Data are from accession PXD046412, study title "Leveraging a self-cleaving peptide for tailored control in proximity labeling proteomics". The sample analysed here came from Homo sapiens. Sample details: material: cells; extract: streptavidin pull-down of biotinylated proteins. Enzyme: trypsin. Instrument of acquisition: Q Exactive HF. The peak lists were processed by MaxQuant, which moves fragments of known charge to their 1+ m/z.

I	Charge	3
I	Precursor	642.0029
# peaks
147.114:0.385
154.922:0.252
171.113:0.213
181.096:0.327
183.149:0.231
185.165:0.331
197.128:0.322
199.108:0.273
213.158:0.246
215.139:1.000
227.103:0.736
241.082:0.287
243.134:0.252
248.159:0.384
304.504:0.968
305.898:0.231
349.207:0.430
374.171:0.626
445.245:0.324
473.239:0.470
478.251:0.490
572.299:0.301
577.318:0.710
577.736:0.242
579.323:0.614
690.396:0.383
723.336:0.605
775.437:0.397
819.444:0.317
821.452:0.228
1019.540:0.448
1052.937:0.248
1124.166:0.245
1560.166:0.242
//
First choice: ELPEFVVYQEIVETTK (99%)
Error: -0.4 ppm
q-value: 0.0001
From protein: Probable ATP-dependent RNA helicase DHX37 (DHX37, Q8IY37)
Protein positions: 975-990
Taxon: Homo sapiens
Assigned peaks: y1 147.114, a2 215.139, b2 243.134, y2 248.159, y3 349.207, PEF internal 374.171, PEFV internal 473.239, y4 478.251, y5 577.318, y6 690.396, y7 819.444